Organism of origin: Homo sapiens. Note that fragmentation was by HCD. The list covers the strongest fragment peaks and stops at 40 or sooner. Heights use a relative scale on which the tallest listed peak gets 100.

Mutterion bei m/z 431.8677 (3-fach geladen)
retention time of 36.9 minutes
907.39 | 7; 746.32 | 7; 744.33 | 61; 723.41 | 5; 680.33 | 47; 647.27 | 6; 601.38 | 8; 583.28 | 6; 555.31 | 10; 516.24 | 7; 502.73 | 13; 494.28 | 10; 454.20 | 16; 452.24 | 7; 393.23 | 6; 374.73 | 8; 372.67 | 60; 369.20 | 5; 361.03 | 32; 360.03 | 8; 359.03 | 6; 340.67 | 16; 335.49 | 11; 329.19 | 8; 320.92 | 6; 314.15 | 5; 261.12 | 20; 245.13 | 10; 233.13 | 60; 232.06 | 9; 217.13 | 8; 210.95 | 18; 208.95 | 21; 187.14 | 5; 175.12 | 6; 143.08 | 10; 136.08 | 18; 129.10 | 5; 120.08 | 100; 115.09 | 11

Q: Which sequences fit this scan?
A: AAFPYPMM(+15.99)HGR, 0.95

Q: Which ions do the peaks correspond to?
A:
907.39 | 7 y7; 746.32 | 7 none; 744.33 | 61 y6; 723.41 | 5 none; 680.33 | 47 y6-64; 647.27 | 6 y5; 601.38 | 8 none; 583.28 | 6 y5-64; 555.31 | 10 none; 516.24 | 7 y4; 502.73 | 13 y8^2; 494.28 | 10 none; 454.20 | 16 y7^2; 452.24 | 7 y4-64; 393.23 | 6 none; 374.73 | 8 none; 372.67 | 60 y6^2; 369.20 | 5 y3; 361.03 | 32 none; 360.03 | 8 none; 359.03 | 6 none; 340.67 | 16 y6-64^2; 335.49 | 11 y8^3; 329.19 | 8 none; 320.92 | 6 none; 314.15 | 5 none; 261.12 | 20 PY internal; 245.13 | 10 FP internal; 233.13 | 60 PY-28 internal; 232.06 | 9 none; 217.13 | 8 FP-28 internal; 210.95 | 18 none; 208.95 | 21 none; 187.14 | 5 none; 175.12 | 6 y1; 143.08 | 10 b2; 136.08 | 18 immonium Y; 129.10 | 5 none; 120.08 | 100 immonium F; 115.09 | 11 a2